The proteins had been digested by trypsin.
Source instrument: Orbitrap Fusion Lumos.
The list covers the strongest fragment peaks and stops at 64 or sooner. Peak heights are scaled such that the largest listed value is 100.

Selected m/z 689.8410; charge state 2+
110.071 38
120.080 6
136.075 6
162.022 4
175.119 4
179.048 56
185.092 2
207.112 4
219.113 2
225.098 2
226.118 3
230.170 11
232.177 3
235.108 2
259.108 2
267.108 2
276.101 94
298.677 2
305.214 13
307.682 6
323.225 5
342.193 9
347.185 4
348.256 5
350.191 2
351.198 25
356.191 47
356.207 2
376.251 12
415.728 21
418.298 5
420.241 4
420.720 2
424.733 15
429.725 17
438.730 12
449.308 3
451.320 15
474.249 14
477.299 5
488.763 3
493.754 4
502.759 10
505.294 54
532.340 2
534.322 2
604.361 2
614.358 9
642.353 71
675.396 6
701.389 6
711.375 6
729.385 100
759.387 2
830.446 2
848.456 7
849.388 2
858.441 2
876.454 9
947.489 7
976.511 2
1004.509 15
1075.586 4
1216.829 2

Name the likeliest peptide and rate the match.
  [TMTpro]-AEHSFAGVPC[Carbamidomethyl], secure

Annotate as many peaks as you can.
729.385 (b4), 276.101 (y2), 642.353 (b3), 179.048 (y1), 505.294 (b2), 110.071 (imm H), 429.725 (b5-H2O++), 1004.509 (b7), 474.249 (b6++), 305.214 (intact tag), 376.251 (b1), 438.730 (b5++), 502.759 (b7++), 614.358 (a3), 876.454 (b5), 947.489 (b6), 848.456 (a5), 711.375 (b4-H2O), 120.080 (imm F), 701.389 (a4), 477.299 (a2), 348.256 (a1), 493.754 (b7-H2O++), 207.112 (SF-CO internal), 235.108 (SF internal), 225.098 (HS internal), 858.441 (b5-H2O), 219.113 (FA internal), 267.108 (EH internal), 976.511 (a7)

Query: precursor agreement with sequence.
Taking 689.8409 as the calculated m/z, the error equals +0.2 ppm.

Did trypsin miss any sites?
No.